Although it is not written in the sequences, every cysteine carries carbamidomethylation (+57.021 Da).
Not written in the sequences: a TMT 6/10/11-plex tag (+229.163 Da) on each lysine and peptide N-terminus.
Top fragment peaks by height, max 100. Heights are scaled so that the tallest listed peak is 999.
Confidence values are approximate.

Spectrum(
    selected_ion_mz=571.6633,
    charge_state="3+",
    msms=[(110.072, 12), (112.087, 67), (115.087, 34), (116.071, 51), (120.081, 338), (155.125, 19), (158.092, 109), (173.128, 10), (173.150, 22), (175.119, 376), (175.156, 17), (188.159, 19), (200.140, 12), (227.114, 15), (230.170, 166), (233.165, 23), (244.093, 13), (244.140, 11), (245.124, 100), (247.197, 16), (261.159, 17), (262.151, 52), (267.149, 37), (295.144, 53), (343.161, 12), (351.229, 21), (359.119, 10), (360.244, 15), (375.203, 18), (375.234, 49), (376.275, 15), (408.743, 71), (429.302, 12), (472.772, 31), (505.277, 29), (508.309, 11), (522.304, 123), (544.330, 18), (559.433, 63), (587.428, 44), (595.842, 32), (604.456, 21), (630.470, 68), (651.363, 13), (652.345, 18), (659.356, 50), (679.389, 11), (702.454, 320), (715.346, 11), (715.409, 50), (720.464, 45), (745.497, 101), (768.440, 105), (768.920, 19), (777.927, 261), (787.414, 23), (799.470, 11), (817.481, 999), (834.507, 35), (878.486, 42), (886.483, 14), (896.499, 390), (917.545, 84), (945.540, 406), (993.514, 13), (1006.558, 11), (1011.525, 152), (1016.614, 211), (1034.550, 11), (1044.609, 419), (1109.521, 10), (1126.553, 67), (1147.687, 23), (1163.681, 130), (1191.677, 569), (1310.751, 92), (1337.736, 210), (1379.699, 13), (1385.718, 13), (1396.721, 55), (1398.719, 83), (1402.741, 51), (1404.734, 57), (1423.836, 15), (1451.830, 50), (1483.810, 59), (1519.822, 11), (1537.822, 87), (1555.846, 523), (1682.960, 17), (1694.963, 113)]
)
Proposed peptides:
1) KDDQVFFLSR (99%)
Modifications: only the fixed ones | Formula: C73[13C]8H127N17[15N]2O21 | Error: +1.0 ppm | Matched intensity: 69% | Cleavages seen: 9 of 9 | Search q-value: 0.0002 | Precursor neutral mass: 1711.968 Da | Stretches of unproven order: none
Peak annotations:
- 112.087: immonium R-NH3
- 120.081: immonium F
- 158.092: y1-NH3+
- 175.119: y1+
- 230.170: whole tag
- 233.165: int. FL-CO
- 244.093: int. DQ
- 244.140: y2-H2O+
- 245.124: y2-NH3+
- 261.159: int. FL
- 262.151: y2+
- 267.149: int. FF-CO
- 295.144: int. FF
- 343.161: int. DQV
- 359.119: int. DDQ
- 375.203: int. QVF
- 375.234: y3+
- 505.277: y4-NH3+
- 522.304: y4+
- 559.433: a1+
- 587.428: b1+
- 651.363: y5-H2O+
- 652.345: y5-NH3+
- 702.454: b2+
- 768.440: y6+
- 799.470: b3-H2O+
- 817.481: b3+
- 878.486: y7-H2O+
- 896.499: y7+
- 917.545: a4+
- 945.540: b4+
- 993.514: y8-H2O+
- 1011.525: y8+
- 1016.614: a5+
- 1044.609: b5+
- 1109.521: y9-NH3+
- 1126.553: y9+
- 1163.681: a6+
- 1191.677: b6+
- 1423.836: a8+
- 1451.830: b8+

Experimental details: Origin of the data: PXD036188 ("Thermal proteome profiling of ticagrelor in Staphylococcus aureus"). Organism of origin: Staphylococcus aureus. Sample conditions: tmt mix: ticagrelor doses and temperatures (2D thermal proteome profiling). Cleavage enzyme: trypsin. The mass spectrometer was Q Exactive.